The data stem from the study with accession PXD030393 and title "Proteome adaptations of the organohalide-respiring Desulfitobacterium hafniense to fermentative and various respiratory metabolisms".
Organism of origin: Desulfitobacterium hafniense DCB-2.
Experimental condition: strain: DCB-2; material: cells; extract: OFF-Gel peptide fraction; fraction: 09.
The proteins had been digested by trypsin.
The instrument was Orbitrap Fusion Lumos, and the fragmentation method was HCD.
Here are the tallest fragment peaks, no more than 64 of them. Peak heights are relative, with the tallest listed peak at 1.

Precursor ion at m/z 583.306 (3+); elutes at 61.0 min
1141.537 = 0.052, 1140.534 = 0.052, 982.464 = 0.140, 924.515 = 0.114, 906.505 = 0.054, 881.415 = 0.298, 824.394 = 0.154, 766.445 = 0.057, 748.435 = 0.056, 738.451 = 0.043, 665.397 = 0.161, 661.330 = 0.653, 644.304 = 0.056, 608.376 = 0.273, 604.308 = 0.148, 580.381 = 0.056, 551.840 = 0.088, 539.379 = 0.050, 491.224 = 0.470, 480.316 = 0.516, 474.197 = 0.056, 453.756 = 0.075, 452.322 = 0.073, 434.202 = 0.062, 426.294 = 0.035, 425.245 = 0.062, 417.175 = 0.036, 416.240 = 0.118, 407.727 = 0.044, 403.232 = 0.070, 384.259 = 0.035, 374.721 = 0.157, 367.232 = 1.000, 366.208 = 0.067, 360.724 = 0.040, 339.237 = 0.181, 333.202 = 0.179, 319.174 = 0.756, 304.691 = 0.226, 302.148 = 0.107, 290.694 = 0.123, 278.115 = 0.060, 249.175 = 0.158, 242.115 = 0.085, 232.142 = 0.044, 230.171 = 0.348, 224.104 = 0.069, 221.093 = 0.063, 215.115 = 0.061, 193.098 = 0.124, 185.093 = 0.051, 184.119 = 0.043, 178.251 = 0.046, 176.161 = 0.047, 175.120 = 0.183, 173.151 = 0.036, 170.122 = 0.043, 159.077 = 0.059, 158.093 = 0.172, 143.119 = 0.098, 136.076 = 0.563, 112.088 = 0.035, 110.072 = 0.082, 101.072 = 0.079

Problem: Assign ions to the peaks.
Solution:
* 175.120 = y1
* 232.142 = y2
* 319.174 = y3
* 434.202 = y4
* 491.224 = y5
* 604.308 = y6
* 661.330 = y7
* 824.394 = y8
* 881.415 = y9
* 982.464 = y10
* 1140.534 = y12
* 367.232 = b1
* 184.119 = b1^2
* 480.316 = b2
* 608.376 = b3
* 304.691 = b3^2
* 665.397 = b4
* 333.202 = b4^2
* 766.445 = b5
* 924.515 = b7
* 158.093 = y1-NH3
* 215.115 = y2-NH3
* 302.148 = y3-NH3
* 417.175 = y4-NH3
* 474.197 = y5-NH3
* 644.304 = y7-NH3
* 748.435 = b5-H2O
* 374.721 = b5-H2O^2
* 425.245 = b6-H2O^2
* 906.505 = b7-H2O
* 453.756 = b7-H2O^2
* 339.237 = a1
* 452.322 = a2
* 580.381 = a3
* 738.451 = a5
* 159.077 = int. GT
* 193.098 = int. GY-CO
* 221.093 = int. GY
* 278.115 = int. GYG
* 101.072 = Imm-Q
* 110.072 = Imm-H
* 112.088 = Imm-R-NH3
* 136.076 = Imm-Y
* 230.171 = tag ion
* 1141.537 = y12 13C

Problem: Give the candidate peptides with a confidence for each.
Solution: {"[+229.1629]-HLQGTTGYGLGDSGR": 0.99}

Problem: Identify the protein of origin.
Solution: Aluminium resistance family protein (Dhaf_2723, B8FWD7), residues 52 to 66.

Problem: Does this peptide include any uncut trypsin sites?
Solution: No missed cleavages.

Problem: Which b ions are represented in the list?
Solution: b1, b2, b3, b4, b5 and b7.

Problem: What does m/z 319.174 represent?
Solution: What appears at m/z 319.174 is y3, namely the last 3 residues (SGR), charge 1+.